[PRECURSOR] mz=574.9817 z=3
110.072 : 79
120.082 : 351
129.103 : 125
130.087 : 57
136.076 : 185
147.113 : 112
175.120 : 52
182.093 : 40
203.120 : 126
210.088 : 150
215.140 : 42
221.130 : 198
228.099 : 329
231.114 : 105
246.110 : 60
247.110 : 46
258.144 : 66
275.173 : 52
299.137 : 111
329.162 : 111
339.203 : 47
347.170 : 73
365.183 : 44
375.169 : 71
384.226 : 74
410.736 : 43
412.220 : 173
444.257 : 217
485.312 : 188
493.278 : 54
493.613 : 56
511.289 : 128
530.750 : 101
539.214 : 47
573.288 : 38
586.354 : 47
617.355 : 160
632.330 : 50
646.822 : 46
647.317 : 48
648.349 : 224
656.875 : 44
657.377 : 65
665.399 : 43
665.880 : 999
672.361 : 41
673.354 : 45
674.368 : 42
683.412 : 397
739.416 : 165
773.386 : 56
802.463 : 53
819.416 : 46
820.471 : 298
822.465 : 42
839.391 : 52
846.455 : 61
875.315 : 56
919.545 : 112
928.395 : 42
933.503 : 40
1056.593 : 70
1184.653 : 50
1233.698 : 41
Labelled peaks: 147.113: y1 +K, 275.173: y2 +Q, 485.312: y4 +PL, 586.354: y5 +T, 683.412: y6 +P, 820.471: y7 +H, 410.736: y7^2, 919.545: y8 +V, 1233.698: y11 +SNL, 617.355: y11^2, 665.880: y12^2 +P, 739.416: y13^2 +F, 493.278: y13^3, 246.110: b3 +GST, 129.103: y1-H2O, 130.087: y1-NH3, 258.144: y2-NH3, 665.399: y6-H2O, 802.463: y7-H2O, 656.875: y12-H2O^2, 228.099: b3-H2O, 375.169: b4-H2O, 299.137: int PSN, 339.203: int PLQ, 412.220: int PSNL, 511.289: int PSNLV, 648.349: int PSNLVH, 110.072: H immonium, 120.082: F immonium, 493.613: y13^3+i, 657.377: y12-H2O^2+i
Proposed peptide: GSTFPSNLVHPTPLQK, firm, 99%
Modifications: none
Mass error: +7.7 ppm
Matched intensity: 66%
Bond coverage: 10 of 15
Source protein: Autophagy-related protein 2 homolog B (ATG2B, Q96BY7)
Precursor neutral mass: 1721.923 Da
Order taken from the database: G1-T3, S6-L8, P13-L14

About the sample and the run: The sample originates from Homo sapiens. Digestion of the proteins employed trypsin. The experiment used HCD for fragmentation.